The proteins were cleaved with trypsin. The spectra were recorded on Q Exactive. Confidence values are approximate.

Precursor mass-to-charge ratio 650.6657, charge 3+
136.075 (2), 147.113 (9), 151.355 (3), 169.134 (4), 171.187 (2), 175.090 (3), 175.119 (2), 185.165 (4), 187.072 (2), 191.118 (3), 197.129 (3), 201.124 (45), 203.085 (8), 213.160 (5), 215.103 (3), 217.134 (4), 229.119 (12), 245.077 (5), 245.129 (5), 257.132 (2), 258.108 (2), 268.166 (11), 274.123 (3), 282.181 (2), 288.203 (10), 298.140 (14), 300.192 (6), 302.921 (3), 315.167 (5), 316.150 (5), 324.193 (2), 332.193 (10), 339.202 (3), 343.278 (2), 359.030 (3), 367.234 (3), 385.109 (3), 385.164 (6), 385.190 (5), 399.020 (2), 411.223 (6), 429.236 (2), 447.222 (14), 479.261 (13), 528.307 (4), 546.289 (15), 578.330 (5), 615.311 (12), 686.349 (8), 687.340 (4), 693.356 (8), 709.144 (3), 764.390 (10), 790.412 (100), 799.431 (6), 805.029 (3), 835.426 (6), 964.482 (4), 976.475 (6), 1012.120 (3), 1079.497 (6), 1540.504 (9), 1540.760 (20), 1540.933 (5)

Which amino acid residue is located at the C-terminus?
K (lysine).

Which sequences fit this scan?
* DLSLVLAFDGEPFVNGEK 0.99

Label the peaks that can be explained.
y1 (147.113), int LV-CO (185.165), int GE (187.072), a2 (201.124), int LV (213.160), int PF-CO (217.134), b2 (229.119), int PF (245.129), int SLV-H2O (282.181), b3-H2O (298.140), int SLV (300.192), y3-H2O (315.167), b3 (316.150), b4-H2O (411.223), b4 (429.236), y4 (447.222), b5 (528.307), y5 (546.289), y6 (693.356), y7 (790.412), y9 (976.475)

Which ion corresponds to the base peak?
That's y7 at m/z 790.412, in other words the last 7 residues (PFVNGEK), charge 1+.

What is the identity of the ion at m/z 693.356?
m/z 693.356 is y6: the last 6 residues (FVNGEK), charge 1+.